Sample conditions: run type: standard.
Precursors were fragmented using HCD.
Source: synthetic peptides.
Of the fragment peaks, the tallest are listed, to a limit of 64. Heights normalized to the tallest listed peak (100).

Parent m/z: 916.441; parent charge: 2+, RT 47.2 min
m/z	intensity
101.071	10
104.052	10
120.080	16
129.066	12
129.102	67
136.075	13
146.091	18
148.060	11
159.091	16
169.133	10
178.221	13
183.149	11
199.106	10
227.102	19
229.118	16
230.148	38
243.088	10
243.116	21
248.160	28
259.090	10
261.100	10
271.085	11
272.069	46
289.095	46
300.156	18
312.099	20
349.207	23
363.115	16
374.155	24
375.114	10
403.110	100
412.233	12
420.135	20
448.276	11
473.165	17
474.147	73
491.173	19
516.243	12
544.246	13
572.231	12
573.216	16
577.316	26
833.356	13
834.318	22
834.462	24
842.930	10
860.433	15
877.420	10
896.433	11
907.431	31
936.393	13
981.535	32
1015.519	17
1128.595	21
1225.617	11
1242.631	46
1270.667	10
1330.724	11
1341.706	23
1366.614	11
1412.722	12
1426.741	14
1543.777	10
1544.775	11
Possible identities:
  QC[Carbamidomethyl]MAVNFFGTVEVTKT (99%)
Modified residues: carbamidomethylation on C2
Chemical formula: C80H126N20O25S2
Bonds covered: 11 of 15
Observed mass: 1830.867 Da
Stretches of unproven order: Q1-C2, G9-V11, K15-T16
Peak identities:
101.071	a1
104.052	immonium M
120.080	immonium F
229.118	int VE
230.148	y2-H2O
248.160	y2
261.100	a2
271.085	b2-H2O
272.069	b2-NH3
289.095	b2
349.207	y3
363.115	int C[Carbamidomethyl]MA
403.110	b3-NH3
420.135	b3
448.276	y4
473.165	b4-H2O
474.147	b4-NH3
491.173	b4
572.231	b5-H2O
573.216	b5-NH3
577.316	y5
833.356	b7-H2O
834.318	b7-NH3
834.462	y8
907.431	precursor-H2O++
981.535	y9
1128.595	y10
1225.617	y11-NH3
1242.631	y11
1341.706	y12
1412.722	y13
1543.777	y14
1544.775	y14 isotope